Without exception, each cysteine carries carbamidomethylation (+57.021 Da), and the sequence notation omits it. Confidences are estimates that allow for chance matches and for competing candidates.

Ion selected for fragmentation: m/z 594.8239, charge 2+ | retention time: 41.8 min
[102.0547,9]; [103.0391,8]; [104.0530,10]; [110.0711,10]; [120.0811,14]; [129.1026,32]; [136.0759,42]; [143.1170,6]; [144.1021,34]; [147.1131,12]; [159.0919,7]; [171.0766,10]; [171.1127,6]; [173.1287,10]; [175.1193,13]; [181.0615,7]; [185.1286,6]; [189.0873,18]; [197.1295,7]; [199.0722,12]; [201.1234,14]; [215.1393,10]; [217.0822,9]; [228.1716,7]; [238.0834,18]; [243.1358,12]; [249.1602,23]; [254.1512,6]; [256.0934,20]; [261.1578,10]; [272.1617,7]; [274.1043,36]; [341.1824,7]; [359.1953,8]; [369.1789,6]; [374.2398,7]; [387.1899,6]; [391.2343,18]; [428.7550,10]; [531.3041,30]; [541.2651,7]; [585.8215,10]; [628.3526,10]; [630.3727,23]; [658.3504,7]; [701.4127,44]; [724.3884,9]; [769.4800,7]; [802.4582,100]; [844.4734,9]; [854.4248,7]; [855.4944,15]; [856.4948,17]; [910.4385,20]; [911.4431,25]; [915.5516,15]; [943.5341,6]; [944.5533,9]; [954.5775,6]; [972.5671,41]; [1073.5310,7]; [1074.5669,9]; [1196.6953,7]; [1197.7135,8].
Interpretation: [Acetyl]-SSGLTAVWVAR
ID confidence: 0.99
Explained intensity: 49%
Protein match: Coatomer subunit alpha (COPA, P53621)
Measured neutral mass: 1187.633 Da
Stretches of unproven order: S1-S2, W8-A10
Annotated peaks: 102.05 a(1), 143.12 int GL-CO, 159.09 imm(W), 171.11 int GL, 175.12 y(1), 189.09 a(2), 197.13 int LT-H2O, 199.07 b(2)-H2O, 215.14 int LT, 217.08 b(2), 254.15 int GLT-H2O, 256.09 b(3)-H2O, 272.16 int GLT, 274.10 b(3), 359.20 a(4), 369.18 b(4)-H2O, 387.19 b(4), 531.30 y(4), 541.27 b(6)-H2O, 585.82 parent-H2O^2+, 630.37 y(5), 658.35 b(7), 701.41 y(6), 802.46 y(7), 915.55 y(8), 972.57 y(9)

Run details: Sample organism: Homo sapiens. Digestion: trypsin. Fragment ions were generated by HCD.